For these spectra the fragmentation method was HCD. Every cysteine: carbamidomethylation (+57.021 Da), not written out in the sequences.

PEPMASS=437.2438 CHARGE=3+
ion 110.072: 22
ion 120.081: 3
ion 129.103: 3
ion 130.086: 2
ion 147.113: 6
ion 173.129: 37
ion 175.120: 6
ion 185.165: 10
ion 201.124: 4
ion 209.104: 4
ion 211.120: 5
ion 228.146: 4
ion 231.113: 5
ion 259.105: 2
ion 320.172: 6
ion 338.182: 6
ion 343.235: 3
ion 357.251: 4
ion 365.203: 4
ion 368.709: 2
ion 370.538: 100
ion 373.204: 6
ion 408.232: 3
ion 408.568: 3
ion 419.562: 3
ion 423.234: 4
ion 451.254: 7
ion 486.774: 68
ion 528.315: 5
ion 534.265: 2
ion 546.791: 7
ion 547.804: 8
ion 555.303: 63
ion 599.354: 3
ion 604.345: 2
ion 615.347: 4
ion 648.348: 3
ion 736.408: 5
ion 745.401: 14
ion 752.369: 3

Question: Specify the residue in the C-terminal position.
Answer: Arginine, symbol R.

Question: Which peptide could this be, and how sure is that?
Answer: SLHARPPQFTR, 99%

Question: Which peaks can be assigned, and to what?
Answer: 110.072 imm(H) | 120.081 imm(F) | 173.129 a2 | 175.120 y1 | 201.124 b2 | 209.104 internal HA | 228.146 internal AR | 320.172 b3-H2O | 338.182 b3 | 365.203 internal HAR | 370.538 y9³⁺ | 373.204 y6²⁺ | 408.232 y10³⁺ | 408.568 y10³⁺ iso1 | 423.234 y3 | 451.254 y7²⁺ | 486.774 y8²⁺ | 534.265 y4-NH3 | 546.791 y9-NH3²⁺ | 555.303 y9²⁺ | 648.348 y5 | 745.401 y6